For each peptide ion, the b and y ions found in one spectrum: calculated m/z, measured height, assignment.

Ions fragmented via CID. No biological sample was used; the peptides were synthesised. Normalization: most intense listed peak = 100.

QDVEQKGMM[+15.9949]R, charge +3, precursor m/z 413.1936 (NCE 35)
175.119 2 y1
227.101 7 y3++
244.093 4 b2
255.612 10 y4++
319.659 51 y5++
322.154 5 y2
343.161 5 b3
364.682 5 b6++
383.689 79 y6++
393.193 2 b7++
448.210 100 y7++
453.195 5 y3
458.713 1 b8++
472.204 10 b4
497.744 43 y8++
510.216 16 y4
532.231 1 b9++
555.258 17 y9++
600.262 2 b5
638.311 1 y5
728.357 1 b6
766.370 1 y6

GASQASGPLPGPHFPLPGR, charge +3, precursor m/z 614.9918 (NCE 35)
175.119 1 y1
216.098 3 b3
232.140 1 y2
270.169 1 y5++
329.193 1 y3
344.156 3 b4
412.232 1 y7++
415.194 10 b5
442.277 1 y4
460.759 1 y8++
489.269 1 y9++
502.226 7 b6
537.796 19 y10++
539.330 3 y5
559.247 4 b7
579.289 3 b13++
594.338 1 y11++
642.864 18 y12++
652.823 1 b14++
656.300 1 b8
671.375 33 y13++
686.398 2 y6
701.349 1 b15++
714.891 100 y14++
750.410 58 y15++
757.891 1 b16++
769.384 2 b9
814.439 2 y16++
823.457 2 y7
834.928 1 b18++
857.955 2 y17++
866.437 1 b10
893.473 1 y18++
920.510 1 y8
923.458 1 b11
977.532 1 y9
1020.511 1 b12
1074.584 1 y10
1157.570 1 b13
1187.668 1 y11
1304.638 1 b14

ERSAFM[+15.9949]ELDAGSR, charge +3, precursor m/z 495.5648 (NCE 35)
160.090 1 y3++
175.119 2 y1
187.095 1 b3++
253.122 3 y5++
262.151 4 y2
286.151 2 b2
296.148 1 b5++
309.664 6 y6++
319.172 32 y3
369.666 24 b6++
373.183 2 b3
374.185 3 y7++
390.210 32 y4
434.187 24 b7++
444.220 7 b4
447.703 10 y8++
490.729 1 b8++
505.237 100 y5
521.237 4 y9++
548.242 21 b9++
556.756 3 y10++
583.761 39 b10++
591.289 10 b5
600.272 4 y11++
612.272 9 b11++
618.321 14 y6
655.788 2 b12++
678.322 3 y12++
738.324 6 b6
747.363 18 y7
867.367 13 b7
894.399 1 y8
980.451 1 b8
1041.467 1 y9
1095.478 1 b9
1223.536 1 b11

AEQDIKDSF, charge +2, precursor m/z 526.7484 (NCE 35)
166.086 17 y1
201.087 32 b2
253.118 9 y2
305.166 1 y5++
329.146 15 b3
343.179 1 b6++
362.679 1 y6++
368.145 6 y3
400.693 2 b7++
426.709 100 y7++
444.173 40 b4
444.209 40 b8++
491.230 7 y8++
496.240 74 y4
557.257 40 b5
609.324 23 y5
685.352 4 b6
724.351 53 y6
800.378 13 b7
852.410 62 y7
887.411 48 b8

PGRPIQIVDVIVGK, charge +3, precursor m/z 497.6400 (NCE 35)
147.113 1 y1
152.105 1 y3++
155.081 1 b2
156.095 1 b3++
204.134 8 y2
208.647 1 y4++
258.181 1 y5++
261.163 3 b5++
303.203 11 y3
311.183 19 b3
315.695 1 y6++
325.193 100 b6++
365.229 7 y7++
381.735 52 b7++
408.235 1 b4
416.287 12 y4
421.771 10 y8++
431.269 22 b8++
485.800 3 y9++
488.782 27 b9++
515.355 22 y5
521.319 13 b5
538.317 16 b10++
542.342 1 y10++
594.859 12 b11++
630.382 87 y6
644.393 3 b12++
649.378 43 b6
668.919 2 y12++
672.904 1 b13++
697.430 24 y13++
729.451 56 y7
762.462 27 b7
842.535 31 y8
861.531 2 b8
970.593 1 y9
976.557 2 b9
1075.626 2 b10
1180.730 1 y11
1188.710 1 b11

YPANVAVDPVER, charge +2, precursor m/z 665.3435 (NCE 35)
261.123 5 b2
304.162 1 y2
332.160 4 b3
393.211 1 y7++
403.230 1 y3
442.745 1 y8++
446.203 5 b4
499.767 1 y9++
500.283 100 y4
535.285 2 y10++
545.272 17 b5
583.812 16 y11++
615.310 24 y5
616.309 13 b6
714.378 24 y6
715.377 13 b7
785.415 76 y7
830.404 43 b8
884.484 16 y8
927.457 1 b9
998.527 14 y9
1026.526 1 b10
1069.564 12 y10
1155.568 1 b11
1166.616 1 y11

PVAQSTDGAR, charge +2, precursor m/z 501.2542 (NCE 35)
175.119 4 y1
197.128 23 b2
246.156 1 y2
260.130 1 y5++
268.166 13 b3
303.178 19 y3
367.675 2 y7++
396.224 12 b4
403.194 2 y8++
418.204 5 y4
452.728 4 y9++
483.256 30 b5
519.252 9 y5
584.304 1 b6
606.284 31 y6
699.331 16 b7
734.343 21 y7
756.352 1 b8
805.380 100 y8
827.389 2 b9
904.448 8 y9

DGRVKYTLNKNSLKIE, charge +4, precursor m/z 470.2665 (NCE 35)
148.060 3 y1
165.082 1 b3++
173.056 1 b2
186.112 1 b5+++
195.123 1 y3++
240.466 1 b6+++
261.145 4 y2
277.836 1 y7+++
278.664 4 b5++
295.181 2 y5++
329.157 5 b3
349.858 1 b9+++
352.203 5 y6++
353.545 1 y9+++
360.195 18 b6++
387.228 17 y10+++
389.239 6 y3
392.556 3 b10+++
410.719 5 b7++
416.250 3 y7++
428.225 7 b4
430.570 6 b11+++
441.582 100 y11+++
473.272 1 y8++
484.280 1 y12+++
497.276 2 b13+++
502.324 12 y4
524.283 5 b9++
529.814 14 y9++
539.974 15 b14+++
556.320 20 b5
569.337 3 y14+++
577.669 12 b15+++
580.338 17 y10++
588.330 52 b10++
588.344 52 y15+++
589.356 24 y5
645.352 1 b11++
661.869 15 y11++
688.868 1 b12++
703.398 9 y6
719.383 2 b6
745.410 3 b13++
775.451 1 y13++
809.457 1 b14++
820.431 1 b7
831.493 1 y7
865.999 1 b15++
933.515 1 b8
945.536 1 y8
1047.558 1 b9
1058.620 1 y9
1175.653 1 b10

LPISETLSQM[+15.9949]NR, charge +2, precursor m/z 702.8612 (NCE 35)
211.144 6 b2
289.162 7 y2
324.228 10 b3
411.260 7 b4
436.197 17 y3
497.735 1 y8++
540.303 17 b5
541.251 4 y9++
564.256 29 y4
597.793 8 y10++
641.350 22 b6
646.319 86 y11++
651.288 100 y5
754.435 19 b7
764.372 39 y6
841.467 5 b8
865.420 60 y7
969.525 7 b9
994.462 31 y8
1081.494 85 y9
1116.561 6 b10
1194.578 28 y10
1230.604 3 b11
1291.631 1 y11

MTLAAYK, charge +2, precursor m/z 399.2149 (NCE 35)
147.113 2 y1
233.095 31 b2
283.171 1 y5++
310.176 3 y2
333.695 1 y6++
346.180 2 b3
381.213 14 y3
417.217 2 b4
452.250 19 y4
488.254 1 b5
565.334 100 y5
651.317 1 b6
666.382 59 y6

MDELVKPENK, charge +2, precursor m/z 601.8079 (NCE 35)
247.075 23 b2
261.156 38 y2
308.177 1 y5++
357.711 2 y6++
376.117 49 b3
390.198 2 y3
407.212 1 b7++
414.253 6 y7++
478.774 94 y8++
487.251 100 y4
489.201 51 b4
528.755 3 b9++
536.288 34 y9++
588.270 36 b5
615.346 85 y5
714.414 77 y6
716.365 5 b6
813.417 4 b7
827.499 34 y7
942.460 57 b8
956.541 14 y8
1056.503 11 b9
1071.568 10 y9

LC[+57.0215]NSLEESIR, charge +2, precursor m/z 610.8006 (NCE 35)
175.119 1 y1
274.122 25 b2
288.203 3 y2
317.164 1 y5++
375.235 13 y3
388.165 4 b3
417.222 1 y7++
474.243 1 y8++
475.197 7 b4
504.278 21 y4
554.259 33 y9++
588.281 10 b5
633.320 46 y5
717.324 5 b6
746.404 22 y6
833.436 27 y7
846.366 4 b7
933.398 2 b8
947.479 100 y8
1046.482 2 b9
1107.510 3 y9

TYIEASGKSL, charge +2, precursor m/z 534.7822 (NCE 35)
246.145 1 y5++
265.118 56 b2
281.663 1 y6++
346.185 1 y7++
347.229 4 y3
378.202 22 b3
402.727 16 y8++
404.250 21 y4
469.235 12 b9++
484.258 1 y9++
491.282 29 y5
507.245 15 b4
562.320 36 y6
578.282 14 b5
665.314 12 b6
691.362 70 y7
722.336 5 b7
804.446 100 y8
850.430 41 b8
937.463 23 b9
967.509 1 y9

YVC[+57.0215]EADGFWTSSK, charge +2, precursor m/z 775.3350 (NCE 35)
234.145 1 y2
263.139 5 b2
321.177 6 y3
378.190 1 y6++
406.701 1 y7++
422.225 14 y4
423.170 11 b3
464.214 1 y8++
552.212 10 b4
564.254 1 y10++
608.304 23 y5
623.249 11 b5
644.269 100 y11++
693.803 8 y12++
738.276 21 b6
755.372 10 y6
795.298 2 b7
812.394 28 y7
927.421 37 y8
942.366 14 b8
998.458 34 y9
1127.500 26 y10
1128.446 16 b9
1229.493 7 b10
1287.531 40 y11
1316.525 3 b11
1386.599 1 y12
1403.557 2 b12